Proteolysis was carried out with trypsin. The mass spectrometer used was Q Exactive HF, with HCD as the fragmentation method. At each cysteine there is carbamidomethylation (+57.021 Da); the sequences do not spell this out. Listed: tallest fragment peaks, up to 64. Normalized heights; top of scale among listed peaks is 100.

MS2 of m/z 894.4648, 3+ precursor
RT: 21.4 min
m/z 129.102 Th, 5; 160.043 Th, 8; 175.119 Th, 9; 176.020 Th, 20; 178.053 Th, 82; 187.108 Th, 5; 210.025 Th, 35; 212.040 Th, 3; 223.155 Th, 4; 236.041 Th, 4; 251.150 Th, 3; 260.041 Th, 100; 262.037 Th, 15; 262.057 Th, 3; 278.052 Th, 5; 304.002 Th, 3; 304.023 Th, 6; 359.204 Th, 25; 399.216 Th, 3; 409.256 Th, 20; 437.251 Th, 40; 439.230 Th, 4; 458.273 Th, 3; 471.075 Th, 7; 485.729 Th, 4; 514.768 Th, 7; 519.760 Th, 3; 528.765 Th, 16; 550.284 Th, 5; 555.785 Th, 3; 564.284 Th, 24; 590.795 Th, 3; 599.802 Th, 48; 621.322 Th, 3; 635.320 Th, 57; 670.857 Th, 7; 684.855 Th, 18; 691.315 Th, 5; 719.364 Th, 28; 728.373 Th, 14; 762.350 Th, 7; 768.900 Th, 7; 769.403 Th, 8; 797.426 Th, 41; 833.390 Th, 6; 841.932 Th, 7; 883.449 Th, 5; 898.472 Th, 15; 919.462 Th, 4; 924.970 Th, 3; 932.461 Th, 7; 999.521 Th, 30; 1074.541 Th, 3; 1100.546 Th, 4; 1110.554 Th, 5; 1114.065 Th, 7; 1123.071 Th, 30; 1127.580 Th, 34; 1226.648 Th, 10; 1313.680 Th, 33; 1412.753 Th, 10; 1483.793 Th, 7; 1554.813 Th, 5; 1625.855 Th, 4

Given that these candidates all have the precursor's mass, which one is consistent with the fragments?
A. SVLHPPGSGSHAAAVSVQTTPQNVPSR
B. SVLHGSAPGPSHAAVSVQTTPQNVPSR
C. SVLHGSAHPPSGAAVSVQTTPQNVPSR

A - SVLHPPGSGSHAAAVSVQTTPQNVPSR. b and y ions matched in the spectrum: 25 for A, 22 for B and 22 for C.

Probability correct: 0.99
Marked peaks:
mz,ion
635.320,b14++
599.802,b13++
797.426,y7
437.251,b4
1313.680,y12
1123.071,y23++
999.521,y9
719.364,b16-H2O++
359.204,y3
564.284,b12++
409.256,a4
684.855,b15++
528.765,b11++
898.472,y8
728.373,b16++
1412.753,y13
1226.648,y11
175.119,y1
769.403,y15-NH3++
841.932,b18++
1483.793,y14
768.900,b17-H2O++
1114.065,y23-H2O++
187.108,b2
1554.813,b17
883.449,b19-H2O++
1110.554,y10-NH3
223.155,internal LH-CO
919.462,b10
439.230,internal PQNV
1625.855,y16
399.216,y7++
519.760,b11-H2O++
251.150,internal LH
590.795,b13-H2O++
458.273,y4
1074.541,y22++
555.785,y10-NH3++